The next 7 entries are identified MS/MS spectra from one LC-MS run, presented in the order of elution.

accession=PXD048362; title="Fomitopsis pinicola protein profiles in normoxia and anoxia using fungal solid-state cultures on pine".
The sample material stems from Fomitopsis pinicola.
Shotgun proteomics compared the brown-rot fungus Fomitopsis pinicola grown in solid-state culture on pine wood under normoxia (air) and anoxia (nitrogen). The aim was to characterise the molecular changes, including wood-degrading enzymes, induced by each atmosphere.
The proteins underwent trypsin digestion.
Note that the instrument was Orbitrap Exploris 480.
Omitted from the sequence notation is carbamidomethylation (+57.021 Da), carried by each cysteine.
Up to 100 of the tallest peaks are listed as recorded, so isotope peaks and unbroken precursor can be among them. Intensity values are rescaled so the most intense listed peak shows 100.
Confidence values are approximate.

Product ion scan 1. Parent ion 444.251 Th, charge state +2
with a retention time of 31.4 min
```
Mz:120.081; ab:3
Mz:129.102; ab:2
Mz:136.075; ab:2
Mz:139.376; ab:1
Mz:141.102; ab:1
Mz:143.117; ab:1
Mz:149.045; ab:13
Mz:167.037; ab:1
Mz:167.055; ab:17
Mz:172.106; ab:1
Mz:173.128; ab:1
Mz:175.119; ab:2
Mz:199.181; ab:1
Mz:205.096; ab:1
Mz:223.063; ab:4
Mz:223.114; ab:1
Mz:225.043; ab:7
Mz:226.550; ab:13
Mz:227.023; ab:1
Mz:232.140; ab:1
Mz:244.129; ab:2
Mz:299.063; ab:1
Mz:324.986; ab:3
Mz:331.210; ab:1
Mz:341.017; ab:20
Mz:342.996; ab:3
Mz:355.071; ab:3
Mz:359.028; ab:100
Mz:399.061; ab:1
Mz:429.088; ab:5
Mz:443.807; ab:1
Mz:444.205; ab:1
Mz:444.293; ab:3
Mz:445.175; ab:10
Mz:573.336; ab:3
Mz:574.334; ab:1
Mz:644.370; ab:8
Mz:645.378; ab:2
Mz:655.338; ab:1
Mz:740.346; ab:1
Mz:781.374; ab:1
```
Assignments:
m/z 175.119: y1
m/z 232.140: y2
m/z 331.210: y3
m/z 573.336: y5
m/z 644.370: y6
m/z 244.129: b3
m/z 574.334: y5 M+1
m/z 645.378: y6 M+1
Best hit: SGVAEIVGR, probable
Neutral mass: 886.487 Da

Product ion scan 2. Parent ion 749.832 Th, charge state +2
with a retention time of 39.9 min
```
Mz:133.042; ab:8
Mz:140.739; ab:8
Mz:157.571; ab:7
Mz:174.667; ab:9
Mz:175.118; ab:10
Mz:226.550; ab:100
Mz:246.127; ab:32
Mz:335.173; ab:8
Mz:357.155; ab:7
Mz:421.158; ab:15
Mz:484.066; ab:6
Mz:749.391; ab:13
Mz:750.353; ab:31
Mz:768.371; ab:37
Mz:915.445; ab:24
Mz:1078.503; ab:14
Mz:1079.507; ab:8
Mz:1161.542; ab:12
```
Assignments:
m/z 175.118: y1
m/z 768.371: y7
m/z 915.445: y8
m/z 1078.503: y9
m/z 421.158: b3
m/z 1161.542: y10-CH4SO
m/z 357.155: b3-CH4SO
m/z 133.042: a1
m/z 246.127: a2
m/z 1079.507: y9 M+1
Best hit: CIM[+15.9949]YFGPNNNPR, probable
Neutral mass: 1497.649 Da

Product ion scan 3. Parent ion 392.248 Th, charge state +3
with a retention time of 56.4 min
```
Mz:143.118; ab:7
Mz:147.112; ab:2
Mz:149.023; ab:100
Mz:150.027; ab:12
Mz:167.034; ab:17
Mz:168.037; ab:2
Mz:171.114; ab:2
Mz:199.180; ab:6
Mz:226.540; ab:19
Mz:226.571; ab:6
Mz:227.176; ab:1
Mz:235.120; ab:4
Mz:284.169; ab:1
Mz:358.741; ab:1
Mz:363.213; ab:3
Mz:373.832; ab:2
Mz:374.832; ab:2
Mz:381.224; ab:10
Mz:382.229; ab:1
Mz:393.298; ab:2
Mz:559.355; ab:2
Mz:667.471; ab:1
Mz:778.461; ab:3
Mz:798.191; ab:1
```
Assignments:
m/z 147.112: y1
m/z 284.169: y2
m/z 381.224: y3
m/z 778.461: y8
m/z 227.176: b2
m/z 363.213: y3-H2O
m/z 199.180: a2
m/z 382.229: y3 M+1
Best hit: LLGLGGALVPHK, probable
Neutral mass: 1173.722 Da

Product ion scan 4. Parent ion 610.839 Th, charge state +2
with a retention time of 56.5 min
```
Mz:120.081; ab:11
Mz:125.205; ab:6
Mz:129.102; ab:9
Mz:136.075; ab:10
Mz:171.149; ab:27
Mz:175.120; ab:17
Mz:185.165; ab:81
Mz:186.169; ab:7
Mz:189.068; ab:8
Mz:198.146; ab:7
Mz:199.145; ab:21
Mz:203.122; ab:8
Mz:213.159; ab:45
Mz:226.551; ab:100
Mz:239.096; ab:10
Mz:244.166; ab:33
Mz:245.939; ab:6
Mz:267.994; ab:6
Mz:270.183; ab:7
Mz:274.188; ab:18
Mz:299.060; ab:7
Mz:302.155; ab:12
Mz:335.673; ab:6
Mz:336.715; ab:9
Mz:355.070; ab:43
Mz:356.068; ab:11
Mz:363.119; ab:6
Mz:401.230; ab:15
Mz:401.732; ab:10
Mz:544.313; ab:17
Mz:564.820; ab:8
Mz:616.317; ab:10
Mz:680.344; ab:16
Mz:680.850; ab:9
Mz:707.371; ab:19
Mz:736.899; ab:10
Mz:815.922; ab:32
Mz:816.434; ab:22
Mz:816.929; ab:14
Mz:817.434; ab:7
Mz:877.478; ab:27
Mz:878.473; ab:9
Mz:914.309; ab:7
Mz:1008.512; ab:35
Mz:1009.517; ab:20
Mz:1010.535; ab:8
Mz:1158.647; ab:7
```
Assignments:
m/z 244.166: y2
m/z 544.313: y6
m/z 707.371: y7
m/z 877.478: y9
m/z 1008.512: y10
m/z 213.159: b2
m/z 129.102: y1-H2O
m/z 185.165: a2
m/z 302.155: int(MGL)
m/z 136.075: imm. Y
m/z 186.169: a2 M+1
m/z 1009.517: y10 M+1
Best hit: IVMGLYGGSVPK, probable
Neutral mass: 1219.663 Da

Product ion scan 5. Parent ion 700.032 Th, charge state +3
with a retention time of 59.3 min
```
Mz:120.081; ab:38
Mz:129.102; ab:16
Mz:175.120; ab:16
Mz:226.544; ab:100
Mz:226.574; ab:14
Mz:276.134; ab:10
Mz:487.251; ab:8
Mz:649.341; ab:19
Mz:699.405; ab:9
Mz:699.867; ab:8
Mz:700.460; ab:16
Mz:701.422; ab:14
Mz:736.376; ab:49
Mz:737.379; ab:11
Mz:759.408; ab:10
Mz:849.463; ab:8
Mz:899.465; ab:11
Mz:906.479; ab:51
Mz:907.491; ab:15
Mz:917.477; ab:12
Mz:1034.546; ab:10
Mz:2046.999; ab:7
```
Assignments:
m/z 175.120: y1
m/z 649.341: y5
m/z 736.376: y6
m/z 849.463: y7
m/z 906.479: y8
m/z 1034.546: y9
m/z 759.408: b7
m/z 917.477: b9
m/z 120.081: b2-H2O++
m/z 899.465: b9-H2O
m/z 276.134: int(QF)
m/z 737.379: y6 M+1
Best hit: KQFGQAVGTFQGLSFQQAR, probable
Neutral mass: 2097.074 Da

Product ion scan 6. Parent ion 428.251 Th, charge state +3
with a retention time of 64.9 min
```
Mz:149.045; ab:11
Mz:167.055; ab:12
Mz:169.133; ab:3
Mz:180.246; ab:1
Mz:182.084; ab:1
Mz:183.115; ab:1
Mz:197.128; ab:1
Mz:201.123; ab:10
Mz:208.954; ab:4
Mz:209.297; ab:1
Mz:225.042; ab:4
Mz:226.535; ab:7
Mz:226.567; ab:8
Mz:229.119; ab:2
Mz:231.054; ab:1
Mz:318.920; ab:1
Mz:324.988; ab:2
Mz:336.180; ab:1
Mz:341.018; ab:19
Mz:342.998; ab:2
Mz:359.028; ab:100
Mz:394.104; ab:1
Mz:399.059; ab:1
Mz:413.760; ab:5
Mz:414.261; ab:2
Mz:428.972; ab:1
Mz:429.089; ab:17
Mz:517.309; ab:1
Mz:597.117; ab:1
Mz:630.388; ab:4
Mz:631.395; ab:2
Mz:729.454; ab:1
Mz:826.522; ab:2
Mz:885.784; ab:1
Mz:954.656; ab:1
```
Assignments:
m/z 517.309: y4
m/z 630.388: y5
m/z 729.454: y6
m/z 826.522: y7
m/z 413.760: y7++
m/z 229.119: b2
m/z 201.123: a2
m/z 414.261: y7++ M+1
m/z 631.395: y5 M+1
Best hit: DLIDPVLDKVR, probable
Neutral mass: 1281.731 Da

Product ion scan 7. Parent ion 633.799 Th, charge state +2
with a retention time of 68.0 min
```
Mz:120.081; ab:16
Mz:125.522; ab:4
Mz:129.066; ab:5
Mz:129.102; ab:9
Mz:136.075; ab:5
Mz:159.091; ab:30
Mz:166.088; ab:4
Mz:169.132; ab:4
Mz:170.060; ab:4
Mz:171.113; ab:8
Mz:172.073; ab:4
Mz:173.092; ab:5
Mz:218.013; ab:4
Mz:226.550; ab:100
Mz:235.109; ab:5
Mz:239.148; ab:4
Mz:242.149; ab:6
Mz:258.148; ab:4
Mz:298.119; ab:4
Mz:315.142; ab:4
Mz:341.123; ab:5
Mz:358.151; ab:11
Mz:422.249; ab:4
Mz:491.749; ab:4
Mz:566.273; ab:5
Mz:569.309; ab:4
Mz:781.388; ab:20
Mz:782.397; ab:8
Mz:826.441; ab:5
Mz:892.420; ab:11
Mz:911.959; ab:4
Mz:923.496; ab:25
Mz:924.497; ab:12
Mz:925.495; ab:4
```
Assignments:
m/z 569.309: y4
m/z 781.388: y6
m/z 172.073: b2
m/z 358.151: b3
m/z 129.102: y1-H2O
m/z 258.148: y2-NH3
m/z 892.420: y7-NH3
m/z 341.123: b3-NH3
m/z 120.081: imm. F
m/z 159.091: imm. W
m/z 782.397: y6 M+1
Best hit: NGWQPDFFQK, probable
Neutral mass: 1265.583 Da